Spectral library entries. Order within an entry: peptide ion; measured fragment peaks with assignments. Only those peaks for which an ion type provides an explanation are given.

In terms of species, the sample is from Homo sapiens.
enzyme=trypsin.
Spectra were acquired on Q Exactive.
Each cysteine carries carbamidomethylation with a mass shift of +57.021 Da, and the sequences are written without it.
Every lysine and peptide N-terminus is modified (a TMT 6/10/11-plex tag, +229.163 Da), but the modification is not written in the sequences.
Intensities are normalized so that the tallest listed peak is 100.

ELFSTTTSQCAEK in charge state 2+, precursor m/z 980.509
120.081	6	immonium F
230.170	100	intact tag
331.217	37	a1
359.213	79	b1
376.275	34	y1
444.303	20	a2
472.296	49	b2
505.317	10	y2
576.355	10	y3
591.369	11	a3
619.364	27	b3
678.403	7	a4
688.387	7	b4-H2O
706.398	17	b4
736.384	14	y4
807.442	6	b5
864.448	9	y5
890.479	6	b6-H2O
908.492	9	b6
951.475	13	y6
1052.530	6	y7
1153.571	6	y8
Conf.: 0.99